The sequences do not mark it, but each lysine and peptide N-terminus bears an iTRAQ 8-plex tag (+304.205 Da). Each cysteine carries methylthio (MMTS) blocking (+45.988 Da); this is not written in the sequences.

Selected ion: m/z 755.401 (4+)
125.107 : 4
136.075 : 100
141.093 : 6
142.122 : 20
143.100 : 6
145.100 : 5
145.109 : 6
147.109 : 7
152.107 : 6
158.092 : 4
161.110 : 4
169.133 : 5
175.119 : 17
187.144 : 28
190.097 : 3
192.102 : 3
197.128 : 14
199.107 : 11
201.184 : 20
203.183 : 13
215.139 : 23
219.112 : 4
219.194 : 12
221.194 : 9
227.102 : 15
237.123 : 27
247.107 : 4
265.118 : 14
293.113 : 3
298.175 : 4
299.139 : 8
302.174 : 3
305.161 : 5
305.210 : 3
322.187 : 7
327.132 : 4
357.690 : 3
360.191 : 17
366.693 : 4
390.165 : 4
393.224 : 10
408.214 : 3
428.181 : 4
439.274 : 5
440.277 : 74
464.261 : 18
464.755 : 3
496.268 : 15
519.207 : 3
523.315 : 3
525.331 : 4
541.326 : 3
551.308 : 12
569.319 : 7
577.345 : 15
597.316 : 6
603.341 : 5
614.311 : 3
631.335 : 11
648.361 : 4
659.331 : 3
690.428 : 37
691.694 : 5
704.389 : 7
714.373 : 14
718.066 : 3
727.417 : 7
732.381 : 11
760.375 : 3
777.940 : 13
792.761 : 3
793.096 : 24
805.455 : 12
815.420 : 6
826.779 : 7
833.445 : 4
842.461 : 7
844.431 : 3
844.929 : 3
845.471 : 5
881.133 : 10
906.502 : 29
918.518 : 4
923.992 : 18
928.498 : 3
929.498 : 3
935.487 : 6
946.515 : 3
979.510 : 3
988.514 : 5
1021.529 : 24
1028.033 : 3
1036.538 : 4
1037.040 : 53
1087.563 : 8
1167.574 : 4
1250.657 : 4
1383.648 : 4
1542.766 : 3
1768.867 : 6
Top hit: LTYYTPEYETKDTDILAAFR 99%
Modifications: only the fixed ones | Calculated monoisotopic mass: 3017.5847 Da | Intensity explained: 51% | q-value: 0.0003 | Neutral mass: 3017.575 Da | Residues whose order the peaks leave open: L1-Y4
Peak assignments: 136.08 (immonium Y), 158.09 (y1-NH3), 175.12 (y1), 199.11 (TP internal), 219.11 (AF internal), 227.10 (PE internal), 237.12 (TY-CO internal), 247.11 (TY-H2O internal), 265.12 (TY internal), 293.11 (EY internal), 299.14 (YY-CO internal), 305.16 (y2-NH3), 305.21 (whole tag), 322.19 (y2), 327.13 (YY internal), 390.17 (PEY internal), 393.22 (y3), 428.18 (TYY internal), 464.26 (y4), 519.21 (PEYE internal), 577.35 (y5), 690.43 (y6), 691.69 (y15³⁺), 727.42 (y10²⁺), 777.94 (y11²⁺), 805.46 (y7), 842.46 (y12²⁺), 845.47 (b4), 906.50 (y8), 918.52 (a5), 923.99 (y13²⁺), 928.50 (b5-H2O), 929.50 (b5-H2O isotope), 946.52 (b5), 979.51 (y14-H2O²⁺), 988.51 (y14²⁺), 1021.53 (y9), 1028.03 (y15-H2O²⁺), 1037.04 (y15²⁺), 1087.56 (y16²⁺)

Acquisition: The sample analysed here came from Triticum aestivum. Enzyme used for proteolysis: trypsin. Spectrometer: Q Exactive HF.